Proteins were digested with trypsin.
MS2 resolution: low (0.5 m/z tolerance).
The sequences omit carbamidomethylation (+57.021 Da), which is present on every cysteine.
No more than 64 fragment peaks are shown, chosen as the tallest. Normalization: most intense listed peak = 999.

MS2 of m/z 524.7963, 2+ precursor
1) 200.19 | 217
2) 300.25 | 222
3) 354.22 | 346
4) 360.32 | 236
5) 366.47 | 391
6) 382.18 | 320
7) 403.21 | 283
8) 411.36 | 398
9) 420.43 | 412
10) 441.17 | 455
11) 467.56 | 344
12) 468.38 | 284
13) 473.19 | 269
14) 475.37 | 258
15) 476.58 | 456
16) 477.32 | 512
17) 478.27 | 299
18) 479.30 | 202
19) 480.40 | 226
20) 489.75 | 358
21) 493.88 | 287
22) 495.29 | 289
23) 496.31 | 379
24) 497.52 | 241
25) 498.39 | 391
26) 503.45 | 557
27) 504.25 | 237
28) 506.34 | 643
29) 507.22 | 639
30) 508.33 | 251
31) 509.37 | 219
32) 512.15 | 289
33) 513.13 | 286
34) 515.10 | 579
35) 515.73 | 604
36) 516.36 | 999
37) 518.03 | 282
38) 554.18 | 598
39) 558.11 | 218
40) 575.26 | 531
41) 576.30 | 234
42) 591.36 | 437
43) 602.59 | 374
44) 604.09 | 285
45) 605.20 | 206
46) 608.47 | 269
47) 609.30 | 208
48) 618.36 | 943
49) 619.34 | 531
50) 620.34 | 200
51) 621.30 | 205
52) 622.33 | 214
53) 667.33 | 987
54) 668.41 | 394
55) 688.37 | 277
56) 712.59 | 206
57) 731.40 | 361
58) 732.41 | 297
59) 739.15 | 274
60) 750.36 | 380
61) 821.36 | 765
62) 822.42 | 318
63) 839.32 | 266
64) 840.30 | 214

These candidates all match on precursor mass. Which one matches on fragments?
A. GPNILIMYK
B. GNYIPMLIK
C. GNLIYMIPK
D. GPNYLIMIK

Option A, GPNILIMYK. The b and y ions that match come to 8 for A, 2 for B, 1 for C and 2 for D.

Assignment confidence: 99%
Explained peaks:
mz,ion
667.33,y5
515.73,precursor-H2O 2+
554.18,y4
441.17,y3
668.41,y5 isotope
496.31,y8 2+
382.18,b4
495.29,b5
608.47,b6